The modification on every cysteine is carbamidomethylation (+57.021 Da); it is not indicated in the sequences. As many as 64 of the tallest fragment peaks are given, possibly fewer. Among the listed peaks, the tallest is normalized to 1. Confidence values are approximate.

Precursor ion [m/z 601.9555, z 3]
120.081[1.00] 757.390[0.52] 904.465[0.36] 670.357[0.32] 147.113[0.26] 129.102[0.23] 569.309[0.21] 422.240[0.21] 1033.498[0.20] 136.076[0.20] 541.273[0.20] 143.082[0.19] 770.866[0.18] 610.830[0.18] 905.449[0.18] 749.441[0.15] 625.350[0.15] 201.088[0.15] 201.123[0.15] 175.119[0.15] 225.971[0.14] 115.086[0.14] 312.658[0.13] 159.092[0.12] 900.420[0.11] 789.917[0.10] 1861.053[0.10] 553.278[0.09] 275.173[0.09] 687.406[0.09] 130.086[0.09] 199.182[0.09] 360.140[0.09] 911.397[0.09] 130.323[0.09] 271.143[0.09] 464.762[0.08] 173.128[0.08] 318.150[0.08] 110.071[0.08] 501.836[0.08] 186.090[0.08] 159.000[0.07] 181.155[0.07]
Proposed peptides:
#1 AAQGNVTEEFSTFFQK [0.99]
Modifications: none; Formula: C81H118N20O27; Calculated monoisotopic mass: 1802.8475 Da; Explained intensity: 62%
Interpreted peaks:
  120.081 immonium F
  757.390 y6
  904.465 y7
  670.357 y5
  147.113 y1
  129.102 y1-H2O
  569.309 y4
  422.240 y3
  1033.498 y8
  541.273 b6
  143.082 b2
  201.123 int. VT
  115.086 a2
  900.420 b9
  275.173 y2
  130.086 y1-NH3
  360.140 int. TEE
  271.143 b3
  173.128 int. VT-CO
  186.090 int. QG

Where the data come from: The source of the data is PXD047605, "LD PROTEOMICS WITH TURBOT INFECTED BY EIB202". The sample was taken from Scophthalmus maximus. Sample conditions: material: liver lipid droplets; time: 48 hours post-injection; treatment: PBS injection (control). Cleaved with trypsin. Fragmentation by HCD; spectra measured on Q Exactive HF.